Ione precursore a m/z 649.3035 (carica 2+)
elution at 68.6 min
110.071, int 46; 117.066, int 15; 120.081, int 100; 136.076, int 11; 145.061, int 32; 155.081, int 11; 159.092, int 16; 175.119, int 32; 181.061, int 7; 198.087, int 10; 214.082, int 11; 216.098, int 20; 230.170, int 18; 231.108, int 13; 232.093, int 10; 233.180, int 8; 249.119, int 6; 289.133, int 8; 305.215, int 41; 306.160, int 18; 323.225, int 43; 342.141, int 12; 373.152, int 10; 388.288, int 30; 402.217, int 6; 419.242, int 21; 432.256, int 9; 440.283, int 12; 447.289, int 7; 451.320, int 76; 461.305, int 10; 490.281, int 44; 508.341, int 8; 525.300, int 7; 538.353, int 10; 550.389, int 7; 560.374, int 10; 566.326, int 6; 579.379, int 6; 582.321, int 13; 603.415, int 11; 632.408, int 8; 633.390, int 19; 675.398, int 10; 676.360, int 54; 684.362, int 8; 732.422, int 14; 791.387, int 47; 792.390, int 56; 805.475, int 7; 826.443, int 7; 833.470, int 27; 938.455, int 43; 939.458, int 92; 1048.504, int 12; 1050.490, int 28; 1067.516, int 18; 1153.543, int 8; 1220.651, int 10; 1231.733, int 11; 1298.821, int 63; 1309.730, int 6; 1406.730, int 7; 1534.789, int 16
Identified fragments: 175.12: y1 +R; 306.16: y2 +M; 419.24: y3 +L; 490.28: y4 +A; 676.36: y5 +W; 791.39: y6 +D; 938.46: y7 +F; 1153.54: y9 +SQ; 145.06: b2 +SG; 232.09: b3 +S; 289.13: y2-NH3; 402.22: y3-NH3; 1048.50: y8-H2O; 214.08: b3-H2O; 342.14: b4-H2O; 117.07: a2; 373.15: DWA internal; 120.08: F immonium; 159.09: W immonium
Candidates:
#1 SGSQFDWALMR [near certain, 99%]
Molecular formula: C57H84N16O17S | Calculated monoisotopic mass: 1296.5921 Da | Backbone bonds with an ion: 9 of 10 | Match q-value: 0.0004 | Organism: Rattus norvegicus | Residues whose order the peaks leave open: S1-G2

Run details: The sample was taken from Rattus norvegicus. Experimental condition: material: hippocampus; time: young adult (8 weeks old at start); tmt mix: ethanol gavage and water gavage rats; fraction: 19. The protease used was trypsin. The instrument in this experiment was Q Exactive HF.